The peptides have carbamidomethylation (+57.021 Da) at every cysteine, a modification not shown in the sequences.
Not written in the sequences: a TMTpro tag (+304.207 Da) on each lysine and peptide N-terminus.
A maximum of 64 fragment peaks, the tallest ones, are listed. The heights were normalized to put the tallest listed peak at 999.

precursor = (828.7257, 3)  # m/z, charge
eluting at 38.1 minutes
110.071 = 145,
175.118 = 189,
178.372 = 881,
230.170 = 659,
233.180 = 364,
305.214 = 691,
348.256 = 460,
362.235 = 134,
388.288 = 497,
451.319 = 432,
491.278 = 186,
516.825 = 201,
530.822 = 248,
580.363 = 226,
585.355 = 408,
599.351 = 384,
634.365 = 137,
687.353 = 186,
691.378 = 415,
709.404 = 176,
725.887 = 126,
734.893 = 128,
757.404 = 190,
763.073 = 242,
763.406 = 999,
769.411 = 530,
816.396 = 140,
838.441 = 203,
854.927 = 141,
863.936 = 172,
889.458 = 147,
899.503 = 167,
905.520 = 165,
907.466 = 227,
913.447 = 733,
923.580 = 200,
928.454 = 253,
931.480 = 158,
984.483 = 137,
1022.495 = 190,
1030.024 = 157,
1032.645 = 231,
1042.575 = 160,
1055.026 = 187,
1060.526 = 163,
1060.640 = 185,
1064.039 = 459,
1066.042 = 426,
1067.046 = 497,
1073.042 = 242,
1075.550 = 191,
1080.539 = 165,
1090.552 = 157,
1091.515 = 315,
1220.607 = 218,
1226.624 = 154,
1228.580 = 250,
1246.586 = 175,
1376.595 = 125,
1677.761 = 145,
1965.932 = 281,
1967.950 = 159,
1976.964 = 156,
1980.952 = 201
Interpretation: GEKHHS[+79.9663]DS[+79.9663]EEEK
ID confidence: 0.99
Next best: none
Monoisotopic mass: 2483.1553 Da
Error: +0.0 ppm
Bonds covered: 9 of 11
Source protein: Zinc finger CCCH domain-containing protein 4 (Zc3h4, Q6ZPZ3)
Protein positions: 87-98
Protein's organism: Mus musculus
Order not fixed by the main ion series: S6-S8
Annotation:
110.071 = 145 imm. H,
175.118 = 189 ?,
178.372 = 881 ?,
230.170 = 659 ?,
233.180 = 364 ?,
305.214 = 691 intact tag,
348.256 = 460 ?,
362.235 = 134 b1,
388.288 = 497 ?,
451.319 = 432 y1,
491.278 = 186 b2,
516.825 = 201 ?,
530.822 = 248 b4++,
580.363 = 226 y2,
585.355 = 408 ?,
599.351 = 384 b5++,
634.365 = 137 ?,
687.353 = 186 ?,
691.378 = 415 b7-H3PO4++,
709.404 = 176 y3,
725.887 = 126 ?,
734.893 = 128 ?,
757.404 = 190 ?,
763.073 = 242 ?,
763.406 = 999 ?,
769.411 = 530 ?,
816.396 = 140 ?,
838.441 = 203 y4,
854.927 = 141 ?,
863.936 = 172 ?,
889.458 = 147 ?,
899.503 = 167 ?,
905.520 = 165 ?,
907.466 = 227 y5-H3PO4,
913.447 = 733 ?,
923.580 = 200 b3,
928.454 = 253 ?,
931.480 = 158 ?,
984.483 = 137 ?,
1022.495 = 190 y6-H3PO4,
1030.024 = 157 ?,
1032.645 = 231 a4,
1042.575 = 160 ?,
1055.026 = 187 ?,
1060.526 = 163 ?,
1060.640 = 185 b4,
1064.039 = 459 ?,
1066.042 = 426 ?,
1067.046 = 497 ?,
1073.042 = 242 ?,
1075.550 = 191 ?,
1080.539 = 165 ?,
1090.552 = 157 ?,
1091.515 = 315 ?,
1220.607 = 218 ?,
1226.624 = 154 ?,
1228.580 = 250 ?,
1246.586 = 175 ?,
1376.595 = 125 ?,
1677.761 = 145 ?,
1965.932 = 281 ?,
1967.950 = 159 ?,
1976.964 = 156 ?,
1980.952 = 201 ?

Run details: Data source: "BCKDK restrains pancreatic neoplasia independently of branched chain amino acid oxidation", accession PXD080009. Derived from Mus musculus. Conditions of this sample: material: pancreas tissue; extract: phosphopeptide enrichment (Fe-NTA). The digestion used trypsin. For these measurements the instrument was Orbitrap Fusion Lumos and fragmentation was done by HCD.